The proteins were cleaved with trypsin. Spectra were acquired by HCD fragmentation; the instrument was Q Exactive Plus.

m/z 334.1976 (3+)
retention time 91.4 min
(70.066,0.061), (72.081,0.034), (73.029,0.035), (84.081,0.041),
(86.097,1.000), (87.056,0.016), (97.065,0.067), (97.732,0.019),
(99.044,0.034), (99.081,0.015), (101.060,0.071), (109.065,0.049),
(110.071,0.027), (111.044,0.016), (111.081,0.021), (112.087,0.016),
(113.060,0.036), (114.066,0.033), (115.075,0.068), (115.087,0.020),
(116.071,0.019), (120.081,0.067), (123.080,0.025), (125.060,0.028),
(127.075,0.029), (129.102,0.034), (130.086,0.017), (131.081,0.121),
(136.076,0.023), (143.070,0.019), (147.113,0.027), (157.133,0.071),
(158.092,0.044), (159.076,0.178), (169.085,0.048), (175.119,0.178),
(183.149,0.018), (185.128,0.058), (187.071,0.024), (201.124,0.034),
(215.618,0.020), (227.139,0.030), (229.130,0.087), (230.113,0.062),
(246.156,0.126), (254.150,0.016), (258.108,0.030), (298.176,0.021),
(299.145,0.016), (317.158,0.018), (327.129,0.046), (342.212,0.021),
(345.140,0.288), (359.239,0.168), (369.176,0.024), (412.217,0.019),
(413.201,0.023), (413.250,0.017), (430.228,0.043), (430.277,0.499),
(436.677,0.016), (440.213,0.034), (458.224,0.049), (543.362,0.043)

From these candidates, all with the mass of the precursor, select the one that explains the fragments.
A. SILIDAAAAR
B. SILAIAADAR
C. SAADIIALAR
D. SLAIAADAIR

Answer: C
Totals of matched b and y ions: 3 for A, 3 for B, 9 for C and 3 for D.

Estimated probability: 99%
Assigned peaks: 86.097 = immonium L/I | 112.087 = immonium R-NH3 | 131.081 = a2 | 157.133 = IA-CO internal | 158.092 = y1-NH3 | 159.076 = b2 | 175.119 = y1 | 185.128 = IA internal | 187.071 = AD internal | 229.130 = y2-NH3 | 230.113 = b3 | 246.156 = y2 | 258.108 = AAD internal | 327.129 = b4-H2O | 342.212 = y3-NH3 | 345.140 = b4 | 359.239 = y3 | 413.250 = y4-NH3 | 430.228 = a5 | 430.277 = y4 | 440.213 = b5-H2O | 458.224 = b5 | 543.362 = y5